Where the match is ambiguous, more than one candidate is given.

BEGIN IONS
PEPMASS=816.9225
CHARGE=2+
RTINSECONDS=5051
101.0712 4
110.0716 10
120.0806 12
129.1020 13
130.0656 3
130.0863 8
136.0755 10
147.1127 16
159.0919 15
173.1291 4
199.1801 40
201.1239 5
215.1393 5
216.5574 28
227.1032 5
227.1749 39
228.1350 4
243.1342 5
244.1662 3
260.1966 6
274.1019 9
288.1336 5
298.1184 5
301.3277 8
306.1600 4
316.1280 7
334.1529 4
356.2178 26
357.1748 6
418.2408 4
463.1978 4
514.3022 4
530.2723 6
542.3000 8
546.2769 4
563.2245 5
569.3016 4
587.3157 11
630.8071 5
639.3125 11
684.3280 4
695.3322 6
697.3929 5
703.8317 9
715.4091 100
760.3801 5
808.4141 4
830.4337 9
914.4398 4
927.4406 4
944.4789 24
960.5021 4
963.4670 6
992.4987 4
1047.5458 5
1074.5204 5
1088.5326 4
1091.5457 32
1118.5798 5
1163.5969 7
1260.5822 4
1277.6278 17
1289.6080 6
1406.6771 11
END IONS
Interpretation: LLEWFNDPSLRDK 99%
Intensity explained: 73%
Backbone bonds with an ion: 9 of 12
Protein's organism: Mus musculus
Precursor neutral mass: 1631.830 Da
Annotated peaks: 120.08 (immonium F), 129.10 (y1-H2O+), 130.09 (y1-NH3+), 147.11 (y1+), 159.09 (immonium W), 173.13 (SL-CO internal), 199.18 (a2+), 201.12 (SL internal), 215.14 (LE-CO internal), 227.17 (b2+), 243.13 (LE internal), 288.13 (EW-CO internal), 298.12 (EW-H2O internal), 306.16 (WF-CO internal), 316.13 (EW internal), 334.15 (WF internal), 356.22 (b3+), 418.24 (y3+), 463.20 (EWF internal), 514.30 (y4-NH3+), 542.30 (b4+), 546.28 (y9++), 563.22 (WFND internal), 569.30 (PSLRD internal), 630.81 (y10-NH3++), 639.31 (y10++), 697.39 (y6-H2O+), 703.83 (y11++), 715.41 (y6+), 760.38 (y12++), 808.41 (p-NH3++), 830.43 (y7+), 944.48 (y8+), 1074.52 (y9-NH3+), 1091.55 (y9+), 1277.63 (y10+), 1406.68 (y11+)

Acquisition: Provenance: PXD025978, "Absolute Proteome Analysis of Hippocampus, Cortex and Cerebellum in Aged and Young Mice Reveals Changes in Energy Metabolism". Organism(s): Mus musculus. Recorded for this sample: strain: C57BL/10J; extract: SDS lysate, MED FASP LysC and trypsin digest. Digestion was done with trypsin. Setup: Q Exactive HF, HCD.